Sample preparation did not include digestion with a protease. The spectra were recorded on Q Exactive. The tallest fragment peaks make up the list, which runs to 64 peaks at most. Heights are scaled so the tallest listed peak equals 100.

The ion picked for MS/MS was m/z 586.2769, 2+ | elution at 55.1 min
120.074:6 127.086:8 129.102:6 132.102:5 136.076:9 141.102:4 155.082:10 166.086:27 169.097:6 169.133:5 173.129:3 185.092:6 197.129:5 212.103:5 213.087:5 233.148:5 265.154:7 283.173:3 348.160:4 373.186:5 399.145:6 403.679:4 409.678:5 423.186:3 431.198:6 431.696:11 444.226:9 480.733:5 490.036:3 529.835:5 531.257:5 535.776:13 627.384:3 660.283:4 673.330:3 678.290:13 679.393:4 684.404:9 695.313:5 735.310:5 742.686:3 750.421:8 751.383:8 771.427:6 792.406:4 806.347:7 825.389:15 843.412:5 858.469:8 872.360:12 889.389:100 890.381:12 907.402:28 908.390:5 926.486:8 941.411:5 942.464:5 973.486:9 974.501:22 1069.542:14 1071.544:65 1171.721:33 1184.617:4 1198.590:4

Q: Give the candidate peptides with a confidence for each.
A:
* APFQSM[Oxidation]QTVF	99%

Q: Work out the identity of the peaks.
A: 141.102 = a(2); 166.086 = y(1); 169.097 = b(2); 265.154 = y(2); 373.186 = internal-PFQ; 444.226 = b(4); 531.257 = b(5); 660.283 = b(6)-H2O; 678.290 = b(6); 735.310 = internal-PFQSM[Oxidation]Q; 806.347 = b(7); 889.389 = b(8)-H2O; 890.381 = b(8)-NH3; 907.402 = b(8); 942.464 = b(9)-CH4SO

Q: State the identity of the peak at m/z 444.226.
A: m/z 444.226 is identified as b(4), representing the first 4 residues (APFQ), charge 1+.

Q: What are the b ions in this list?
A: b2, b4, b5, b6, b7 and b8.